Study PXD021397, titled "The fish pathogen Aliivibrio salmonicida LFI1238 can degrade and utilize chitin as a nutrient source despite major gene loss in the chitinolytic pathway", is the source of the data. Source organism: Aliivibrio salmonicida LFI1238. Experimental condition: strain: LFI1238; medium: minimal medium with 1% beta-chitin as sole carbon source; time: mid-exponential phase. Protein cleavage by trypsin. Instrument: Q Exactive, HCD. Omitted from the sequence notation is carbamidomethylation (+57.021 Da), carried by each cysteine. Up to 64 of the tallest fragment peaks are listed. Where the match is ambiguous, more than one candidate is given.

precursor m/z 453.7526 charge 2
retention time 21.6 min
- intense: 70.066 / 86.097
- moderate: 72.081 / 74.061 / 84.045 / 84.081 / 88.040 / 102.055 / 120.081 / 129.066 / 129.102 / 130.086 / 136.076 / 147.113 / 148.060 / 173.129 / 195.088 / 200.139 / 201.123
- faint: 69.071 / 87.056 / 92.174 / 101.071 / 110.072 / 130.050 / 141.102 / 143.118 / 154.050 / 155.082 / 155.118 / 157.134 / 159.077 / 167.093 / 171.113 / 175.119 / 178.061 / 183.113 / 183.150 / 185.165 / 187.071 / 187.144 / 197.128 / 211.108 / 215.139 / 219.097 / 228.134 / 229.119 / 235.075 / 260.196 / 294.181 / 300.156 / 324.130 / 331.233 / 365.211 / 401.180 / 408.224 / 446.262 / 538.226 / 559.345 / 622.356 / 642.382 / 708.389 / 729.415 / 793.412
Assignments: y1 +K = 147.113 | y2 +I = 260.196 | y3 +A = 331.233 | y4 +D = 446.262 | y5 +L = 559.345 | y7 +SM[+15.9949] = 793.412 | b2 +LS = 201.123 | y1-H2O = 129.102 | y1-NH3 = 130.086 | y6-CH4SO = 642.382 | y7-CH4SO = 729.415 | b2-H2O = 183.113 | a2 = 173.129 | DA-CO internal = 159.077 | DA internal = 187.071 | LD internal = 229.119 | SM[+15.9949] internal = 235.075 | LDA internal = 300.156 | Imm-K-NH3 = 84.081 | Imm-L/I = 86.097 | Imm-D = 88.040
Match: LSM[+15.9949]LDAIK
Estimated confidence: 0.99
Could also be: nothing close
Modifications: oxidation on M3; Calculated mass: 905.4892 Da; Bond coverage: 7 of 7; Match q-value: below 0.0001; Order not shown by the fragments: none